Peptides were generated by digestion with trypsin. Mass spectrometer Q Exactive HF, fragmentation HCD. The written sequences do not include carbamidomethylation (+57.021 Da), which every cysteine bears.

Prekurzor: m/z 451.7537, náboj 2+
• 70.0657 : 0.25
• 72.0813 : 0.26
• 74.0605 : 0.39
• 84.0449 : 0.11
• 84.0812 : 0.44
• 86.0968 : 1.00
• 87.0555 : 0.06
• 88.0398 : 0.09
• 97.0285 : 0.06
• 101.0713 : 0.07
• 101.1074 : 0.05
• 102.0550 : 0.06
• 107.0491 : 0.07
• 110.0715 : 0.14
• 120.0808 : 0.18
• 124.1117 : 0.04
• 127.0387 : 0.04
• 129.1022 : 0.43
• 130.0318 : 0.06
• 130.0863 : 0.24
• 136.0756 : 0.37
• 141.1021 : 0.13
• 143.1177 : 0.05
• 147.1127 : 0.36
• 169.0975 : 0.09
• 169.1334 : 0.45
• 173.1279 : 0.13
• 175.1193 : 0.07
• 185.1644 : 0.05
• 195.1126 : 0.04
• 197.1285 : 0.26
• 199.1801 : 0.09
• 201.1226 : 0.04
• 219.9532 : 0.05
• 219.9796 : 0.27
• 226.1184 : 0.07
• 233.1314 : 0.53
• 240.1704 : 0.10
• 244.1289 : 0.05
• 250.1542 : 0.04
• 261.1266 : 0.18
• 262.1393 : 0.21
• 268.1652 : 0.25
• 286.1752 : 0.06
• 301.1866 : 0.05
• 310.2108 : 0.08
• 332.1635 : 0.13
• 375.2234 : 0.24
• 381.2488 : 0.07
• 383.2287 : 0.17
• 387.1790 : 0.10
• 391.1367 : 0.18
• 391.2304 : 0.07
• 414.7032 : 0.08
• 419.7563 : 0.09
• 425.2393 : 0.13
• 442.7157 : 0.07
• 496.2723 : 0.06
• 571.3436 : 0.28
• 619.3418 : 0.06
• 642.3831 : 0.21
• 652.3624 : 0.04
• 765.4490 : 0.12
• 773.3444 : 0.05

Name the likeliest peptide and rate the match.
  M[+15.9949]IGPIIDK (95%)

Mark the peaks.
86.0968 immonium L/I; 233.1314 a2; 84.0812 immonium K-NH3; 129.1022 y1-H2O; 147.1127 y1; 197.1285 b2-CH4SO; 268.1652 IGP internal; 70.0657 immonium P; 130.0863 y1-NH3; 375.2234 y3; 262.1393 y2; 642.3831 y6; 261.1266 b2; 88.0398 immonium D; 419.7563 precursor-CH4SO++; 381.2488 IGPI internal; 101.1074 immonium K; 244.1289 y2-H2O

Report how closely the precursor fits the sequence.
The error is -1.6 ppm relative to the theoretical m/z of 451.7544.

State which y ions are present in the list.
y1, y2, y3 and y6.